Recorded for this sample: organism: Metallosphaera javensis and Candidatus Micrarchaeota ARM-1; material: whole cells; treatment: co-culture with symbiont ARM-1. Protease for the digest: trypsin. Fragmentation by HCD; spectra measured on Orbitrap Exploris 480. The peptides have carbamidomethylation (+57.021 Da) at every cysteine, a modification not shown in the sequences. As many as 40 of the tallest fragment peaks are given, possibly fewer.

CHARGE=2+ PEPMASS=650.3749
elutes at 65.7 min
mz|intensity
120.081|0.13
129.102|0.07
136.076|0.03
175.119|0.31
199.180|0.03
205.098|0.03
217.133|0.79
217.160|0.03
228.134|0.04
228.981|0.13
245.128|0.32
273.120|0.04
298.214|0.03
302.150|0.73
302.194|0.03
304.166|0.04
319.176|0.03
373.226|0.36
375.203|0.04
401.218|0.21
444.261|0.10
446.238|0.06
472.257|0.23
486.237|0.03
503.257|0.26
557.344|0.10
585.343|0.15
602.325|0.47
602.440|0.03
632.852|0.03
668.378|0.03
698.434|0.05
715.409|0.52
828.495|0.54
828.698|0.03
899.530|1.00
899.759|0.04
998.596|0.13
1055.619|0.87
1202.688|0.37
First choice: PFGVALIVGGVDR
Estimated confidence: very strong
Formula: C60H98N16O16
Mass error: +0.4 ppm
Backbone bonds with an ion: 10 of 12
Matched peaks:
y1: 175.119
y4: 446.238
y5: 503.257
y6: 602.325
y7: 715.409
y8: 828.495
y9: 899.530
y10: 998.596
y11: 1055.619
y12: 1202.688
b2: 245.128
b3: 302.150
b4: 401.218
b5: 472.257
b6: 585.343
y2-NH3: 273.120
a2: 217.133
a4: 373.226
a5: 444.261
a6: 557.344
internal FG: 205.098
internal GVA: 228.134
internal ALI: 298.214
internal FGV: 304.166
internal FGVA: 375.203
immonium F: 120.081